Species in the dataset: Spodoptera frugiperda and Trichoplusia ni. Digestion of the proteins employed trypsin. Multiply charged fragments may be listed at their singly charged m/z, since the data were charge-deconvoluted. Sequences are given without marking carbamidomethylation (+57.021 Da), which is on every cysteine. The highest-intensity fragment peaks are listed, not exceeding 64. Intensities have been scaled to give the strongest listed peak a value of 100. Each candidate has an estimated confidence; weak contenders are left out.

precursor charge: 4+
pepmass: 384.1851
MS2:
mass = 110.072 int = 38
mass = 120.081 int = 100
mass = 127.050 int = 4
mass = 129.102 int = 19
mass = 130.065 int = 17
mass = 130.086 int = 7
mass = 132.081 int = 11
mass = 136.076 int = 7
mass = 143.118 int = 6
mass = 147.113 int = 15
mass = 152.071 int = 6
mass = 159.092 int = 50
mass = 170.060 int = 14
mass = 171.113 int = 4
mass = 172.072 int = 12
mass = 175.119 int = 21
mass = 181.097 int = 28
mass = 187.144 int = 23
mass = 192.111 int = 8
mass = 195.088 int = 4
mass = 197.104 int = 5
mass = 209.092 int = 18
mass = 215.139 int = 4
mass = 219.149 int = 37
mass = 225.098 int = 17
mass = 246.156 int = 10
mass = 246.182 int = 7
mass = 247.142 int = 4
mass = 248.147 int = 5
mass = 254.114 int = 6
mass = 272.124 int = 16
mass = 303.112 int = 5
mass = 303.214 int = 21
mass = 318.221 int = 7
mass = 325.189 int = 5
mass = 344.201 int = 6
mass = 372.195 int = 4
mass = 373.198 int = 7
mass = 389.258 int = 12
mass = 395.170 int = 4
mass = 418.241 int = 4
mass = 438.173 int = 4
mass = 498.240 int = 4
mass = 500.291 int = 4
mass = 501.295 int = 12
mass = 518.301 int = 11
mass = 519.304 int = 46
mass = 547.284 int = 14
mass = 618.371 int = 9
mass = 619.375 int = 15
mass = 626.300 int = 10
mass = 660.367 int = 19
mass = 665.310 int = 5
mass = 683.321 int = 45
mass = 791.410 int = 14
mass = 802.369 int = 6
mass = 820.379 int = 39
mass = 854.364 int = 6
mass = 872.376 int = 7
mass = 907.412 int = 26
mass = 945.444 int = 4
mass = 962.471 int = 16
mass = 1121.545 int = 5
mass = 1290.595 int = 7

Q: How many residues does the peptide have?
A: Residue count: 14.

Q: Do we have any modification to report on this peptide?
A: No, none to report.

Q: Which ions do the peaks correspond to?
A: 175.119: y1, 246.156: y2, 192.111: y3^2, 498.240: y4, 626.300: y6, 683.321: y7, 820.379: y8, 907.412: y9, 1121.545: y11, 665.310: y7-18, 802.369: y8-18, 1290.595: y12-17, 209.092: b2-18, 395.170: b3-18, 110.072: H immonium, 159.092: W immonium

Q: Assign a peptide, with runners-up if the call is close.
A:
  EPWTLSHGGADHAR 99%

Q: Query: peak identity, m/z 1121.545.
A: The m/z 1121.545 peak is y11, meaning the last 11 residues (TLSHGGADHAR), charge 1+.